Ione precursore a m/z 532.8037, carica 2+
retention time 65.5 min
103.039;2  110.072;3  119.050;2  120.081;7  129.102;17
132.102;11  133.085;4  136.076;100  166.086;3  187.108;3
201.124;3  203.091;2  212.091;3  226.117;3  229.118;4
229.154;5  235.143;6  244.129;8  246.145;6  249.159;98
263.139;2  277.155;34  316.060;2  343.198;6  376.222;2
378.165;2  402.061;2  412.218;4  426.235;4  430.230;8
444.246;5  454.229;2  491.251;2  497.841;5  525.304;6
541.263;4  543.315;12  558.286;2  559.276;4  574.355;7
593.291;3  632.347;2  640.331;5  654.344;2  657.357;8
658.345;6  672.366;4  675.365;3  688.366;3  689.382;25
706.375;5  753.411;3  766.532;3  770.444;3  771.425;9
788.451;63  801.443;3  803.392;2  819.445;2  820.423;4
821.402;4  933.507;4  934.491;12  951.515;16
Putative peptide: LYVDKSLNL
Reliability: very high, 99%
Other contenders: none
Modifications: none; Molecular formula: C49H81N11O15; Monoisotopic mass: 1063.5914 Da; Matched intensity: 75%; Backbone bonds with an ion: 7 of 8; From protein: Serpin B5 (SERPINB5, P36952); Taxon: Homo sapiens; Precursor neutral mass: 1063.593 Da; Residues whose order the peaks leave open: K5-S6
Annotation:
m/z 132.102: y1
m/z 136.076: imm(Y)
m/z 201.124: internal SL
m/z 229.118: y2-NH3
m/z 235.143: internal YV-CO
m/z 244.129: internal DK
m/z 246.145: y2
m/z 249.159: a2
m/z 263.139: internal YV
m/z 277.155: b2
m/z 343.198: internal VDK
m/z 376.222: b3
m/z 378.165: internal YVD
m/z 430.230: internal VDKS
m/z 444.246: internal DKSL
m/z 491.251: b4
m/z 574.355: y5
m/z 688.366: b6-H2O
m/z 689.382: y6
m/z 706.375: b6
m/z 770.444: y7-H2O
m/z 771.425: y7-NH3
m/z 788.451: y7
m/z 801.443: b7-H2O
m/z 933.507: b8
m/z 934.491: y8-NH3
m/z 951.515: y8

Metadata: Source species: Homo sapiens. Conditions of this sample: strain: HCC1937; material: cells; extract: HLA class I bound peptides (immunoprecipitation); method: Q Exactive. Precursors were fragmented using HCD.